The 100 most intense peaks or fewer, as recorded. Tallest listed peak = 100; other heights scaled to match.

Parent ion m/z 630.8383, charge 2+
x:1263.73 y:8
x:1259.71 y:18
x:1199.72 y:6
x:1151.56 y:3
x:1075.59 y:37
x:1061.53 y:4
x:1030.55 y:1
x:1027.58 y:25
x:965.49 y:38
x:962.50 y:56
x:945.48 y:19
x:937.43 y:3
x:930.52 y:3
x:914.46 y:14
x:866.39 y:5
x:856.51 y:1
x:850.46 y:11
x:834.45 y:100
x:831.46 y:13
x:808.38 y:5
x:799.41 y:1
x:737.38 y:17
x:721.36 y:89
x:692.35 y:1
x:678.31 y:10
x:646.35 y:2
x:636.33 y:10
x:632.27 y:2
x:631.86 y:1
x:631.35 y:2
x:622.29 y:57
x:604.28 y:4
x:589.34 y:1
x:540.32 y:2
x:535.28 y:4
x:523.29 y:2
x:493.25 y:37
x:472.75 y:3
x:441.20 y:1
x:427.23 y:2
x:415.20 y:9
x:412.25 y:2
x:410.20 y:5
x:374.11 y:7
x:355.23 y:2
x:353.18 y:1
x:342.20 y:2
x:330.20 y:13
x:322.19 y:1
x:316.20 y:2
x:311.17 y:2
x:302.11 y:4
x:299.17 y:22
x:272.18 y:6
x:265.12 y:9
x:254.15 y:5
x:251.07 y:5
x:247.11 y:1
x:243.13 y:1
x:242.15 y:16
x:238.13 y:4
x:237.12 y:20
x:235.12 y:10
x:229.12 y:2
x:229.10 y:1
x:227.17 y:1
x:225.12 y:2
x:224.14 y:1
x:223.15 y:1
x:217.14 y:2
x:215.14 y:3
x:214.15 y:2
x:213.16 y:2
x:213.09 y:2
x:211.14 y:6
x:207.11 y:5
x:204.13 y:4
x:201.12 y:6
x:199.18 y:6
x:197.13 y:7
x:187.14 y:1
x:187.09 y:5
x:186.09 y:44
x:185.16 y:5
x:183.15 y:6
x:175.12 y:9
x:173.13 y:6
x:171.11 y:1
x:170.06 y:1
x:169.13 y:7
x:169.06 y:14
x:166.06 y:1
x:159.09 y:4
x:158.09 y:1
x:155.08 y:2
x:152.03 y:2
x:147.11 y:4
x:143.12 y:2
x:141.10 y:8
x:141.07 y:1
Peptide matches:
* GQLQLVEGNFR (very strong, 99%)
Modified residues: none
Elemental formula: C55H89N17O17
Measured neutral mass: 1259.662 Da
Residues the ladder does not order: G1-Q2, G8-N9
Peak labels: [(834.45, "y7"), (721.36, "y6"), (622.29, "y5"), (962.50, "y8"), (186.09, "b2"), (493.25, "y4"), (1075.59, "y9"), (299.17, "b3"), (945.48, "y8-NH3"), (242.15, "internal-QL"), (169.06, "b2-NH3"), (175.12, "y1"), (201.12, "internal-VE-CO"), (185.16, "internal-LV-CO"), (187.09, "b2 isotope"), (410.20, "b4-NH3"), (604.28, "y5-H2O"), (472.75, "y8-H2O++"), (229.12, "internal-VE"), (355.23, "internal-LQL"), (523.29, "b5-NH3"), (427.23, "b4"), (540.32, "b5"), (214.15, "internal-QL-CO"), (213.16, "internal-LV"), (342.20, "internal-LVE"), (322.19, "y2"), (170.06, "b2-NH3 isotope"), (158.09, "a2")]

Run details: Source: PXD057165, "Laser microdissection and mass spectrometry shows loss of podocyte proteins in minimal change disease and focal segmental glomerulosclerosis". Biological source: Homo sapiens. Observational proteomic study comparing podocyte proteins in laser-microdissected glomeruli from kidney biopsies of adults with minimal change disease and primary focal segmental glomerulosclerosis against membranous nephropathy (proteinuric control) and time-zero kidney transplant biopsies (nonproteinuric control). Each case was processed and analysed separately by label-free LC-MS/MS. Recorded for this sample: material: kidney glomeruli (laser-microdissected, FFPE biopsy); clinical group: membranous nephropathy. The peptides result from digestion with trypsin. Tandem mass spectra were obtained on Q Exactive.